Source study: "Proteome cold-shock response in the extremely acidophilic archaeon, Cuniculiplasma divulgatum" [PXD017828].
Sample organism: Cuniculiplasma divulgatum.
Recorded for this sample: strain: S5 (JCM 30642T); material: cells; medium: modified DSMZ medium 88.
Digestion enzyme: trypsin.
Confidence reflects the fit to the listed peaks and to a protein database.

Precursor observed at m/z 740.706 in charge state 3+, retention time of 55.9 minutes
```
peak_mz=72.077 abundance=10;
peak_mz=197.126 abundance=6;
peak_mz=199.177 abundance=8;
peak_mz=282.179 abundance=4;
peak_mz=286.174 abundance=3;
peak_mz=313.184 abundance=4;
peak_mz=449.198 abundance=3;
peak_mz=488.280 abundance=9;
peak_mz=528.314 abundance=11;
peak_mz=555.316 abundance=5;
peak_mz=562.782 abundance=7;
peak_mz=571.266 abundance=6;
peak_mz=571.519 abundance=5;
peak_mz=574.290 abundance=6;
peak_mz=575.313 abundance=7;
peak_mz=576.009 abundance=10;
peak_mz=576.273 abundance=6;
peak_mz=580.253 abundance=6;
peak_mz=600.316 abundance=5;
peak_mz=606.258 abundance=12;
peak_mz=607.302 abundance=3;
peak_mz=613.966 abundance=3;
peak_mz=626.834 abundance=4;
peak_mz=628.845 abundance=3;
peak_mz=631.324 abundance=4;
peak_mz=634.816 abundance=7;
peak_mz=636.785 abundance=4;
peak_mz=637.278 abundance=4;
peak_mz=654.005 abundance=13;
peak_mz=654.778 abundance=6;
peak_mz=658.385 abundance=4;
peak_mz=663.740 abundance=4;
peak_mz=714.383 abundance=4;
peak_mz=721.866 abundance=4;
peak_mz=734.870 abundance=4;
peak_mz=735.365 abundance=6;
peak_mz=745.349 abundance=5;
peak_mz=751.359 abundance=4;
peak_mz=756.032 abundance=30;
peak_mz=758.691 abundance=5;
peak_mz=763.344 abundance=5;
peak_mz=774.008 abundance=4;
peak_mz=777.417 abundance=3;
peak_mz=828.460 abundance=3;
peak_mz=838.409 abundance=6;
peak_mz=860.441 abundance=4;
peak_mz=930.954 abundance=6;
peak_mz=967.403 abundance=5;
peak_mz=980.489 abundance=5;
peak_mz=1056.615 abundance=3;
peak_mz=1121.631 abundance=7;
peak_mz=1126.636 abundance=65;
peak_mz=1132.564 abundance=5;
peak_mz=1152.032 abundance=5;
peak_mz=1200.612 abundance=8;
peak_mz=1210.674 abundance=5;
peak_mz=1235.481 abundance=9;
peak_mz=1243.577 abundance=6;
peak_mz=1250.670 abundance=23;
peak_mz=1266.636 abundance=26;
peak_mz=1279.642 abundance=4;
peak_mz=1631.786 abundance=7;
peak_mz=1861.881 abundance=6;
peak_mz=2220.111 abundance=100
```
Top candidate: FIVTQYGPDPLEKPEETKE (probable, 85%)
Formula: C101H154N22O34
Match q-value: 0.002
Taxon: Cuniculiplasma divulgatum
Measured neutral mass: 2219.096 Da
Cleavage: one end was not made by the enzyme
Residues whose order the peaks leave open: F1-I2, T4-Q5, G7-D9, P10-E12, K13-E19
Marked peaks:
600.32 y10++
734.87 y13++
735.37 y13++ iso1
860.44 y7+
930.95 y16++
980.49 y17++
1631.79 y14+
2220.11 prec+